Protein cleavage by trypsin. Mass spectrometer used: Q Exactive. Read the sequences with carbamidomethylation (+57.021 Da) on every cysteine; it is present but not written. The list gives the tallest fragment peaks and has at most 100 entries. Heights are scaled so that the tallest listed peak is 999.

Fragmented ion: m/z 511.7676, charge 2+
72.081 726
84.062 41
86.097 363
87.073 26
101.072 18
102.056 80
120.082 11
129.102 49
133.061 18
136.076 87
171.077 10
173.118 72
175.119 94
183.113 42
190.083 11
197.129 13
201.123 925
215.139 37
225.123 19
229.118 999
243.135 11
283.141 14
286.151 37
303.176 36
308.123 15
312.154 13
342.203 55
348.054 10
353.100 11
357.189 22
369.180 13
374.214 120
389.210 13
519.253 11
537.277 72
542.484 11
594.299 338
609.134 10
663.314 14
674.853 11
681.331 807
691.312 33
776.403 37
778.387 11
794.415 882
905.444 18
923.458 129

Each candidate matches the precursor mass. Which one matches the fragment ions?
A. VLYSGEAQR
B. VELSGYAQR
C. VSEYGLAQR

B
Matched fragment ions of the b and y series: 4 for A, 10 for B and 4 for C.

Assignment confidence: 99%
Fragment assignments: {"y(1) +R": 175.119, "y(2) +Q": 303.176, "y(3) +A": 374.214, "y(4) +Y": 537.277, "y(5) +G": 594.299, "y(6) +S": 681.331, "y(7) +L": 794.415, "y(8) +E": 923.458, "b(2) +VE": 229.118, "b(3) +L": 342.203, "y(2)-NH3": 286.151, "y(3)-NH3": 357.189, "y(6)-H2O": 663.314, "y(7)-H2O": 776.403, "y(8)-H2O": 905.444, "a(2)": 201.123, "EL-CO internal": 215.139, "EL-H2O internal": 225.123, "EL internal": 243.135, "SGY internal": 308.123, "imm. V": 72.081, "imm. L/I": 86.097, "imm. Q": 101.072, "imm. E": 102.056, "imm. Y": 136.076}